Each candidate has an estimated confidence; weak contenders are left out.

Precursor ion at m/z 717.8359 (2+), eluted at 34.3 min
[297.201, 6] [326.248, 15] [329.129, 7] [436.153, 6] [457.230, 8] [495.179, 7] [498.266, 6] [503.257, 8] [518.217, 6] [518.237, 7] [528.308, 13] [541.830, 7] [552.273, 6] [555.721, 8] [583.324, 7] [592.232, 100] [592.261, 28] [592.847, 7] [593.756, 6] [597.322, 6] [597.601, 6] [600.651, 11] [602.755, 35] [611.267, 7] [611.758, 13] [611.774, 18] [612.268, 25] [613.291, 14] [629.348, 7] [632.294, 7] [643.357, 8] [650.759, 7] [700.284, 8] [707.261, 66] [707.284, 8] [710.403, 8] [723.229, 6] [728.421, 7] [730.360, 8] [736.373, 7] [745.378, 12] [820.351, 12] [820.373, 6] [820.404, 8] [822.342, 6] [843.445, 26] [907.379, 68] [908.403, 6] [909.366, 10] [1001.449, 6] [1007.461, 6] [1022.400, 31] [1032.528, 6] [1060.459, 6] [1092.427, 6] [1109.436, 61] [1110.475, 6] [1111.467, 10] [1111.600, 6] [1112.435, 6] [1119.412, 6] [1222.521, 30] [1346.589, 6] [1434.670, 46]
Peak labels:
| m/z | ion |
|---|---|
| 326.248 | b3 |
| 495.179 | y3 |
| 528.308 | b5 |
| 592.232 | y4 |
| 597.322 | b6-H2O |
| 602.755 | y10-H2O 2+ |
| 611.758 | y10 2+ |
| 707.261 | y5 |
| 710.403 | b7-H2O |
| 728.421 | b7 |
| 820.351 | y6 |
| 843.445 | b8 |
| 907.379 | y7 |
| 1022.400 | y8 |
| 1092.427 | y9-NH3 |
| 1109.436 | y9 |
| 1222.521 | y10 |
| 1434.670 | prec |
Match: VLISDSLDPC[Carbamidomethyl]C[Carbamidomethyl]R - 0.99
Formula: C58H99N17O21S2
Calculated monoisotopic mass: 1433.6643 Da
Precursor error: -4.9 ppm
Observed mass: 1433.657 Da
Order not fixed by the main ion series: V1-L2, C10-R12

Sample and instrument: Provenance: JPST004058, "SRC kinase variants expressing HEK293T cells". The analysed material came from Homo sapiens. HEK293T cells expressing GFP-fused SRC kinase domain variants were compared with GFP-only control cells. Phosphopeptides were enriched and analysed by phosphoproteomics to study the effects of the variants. Conditions of this sample: strain: HEK293T; material: cell lysate; extract: TiO2 phosphopeptide enrichment. Proteins were subjected to digestion with trypsin.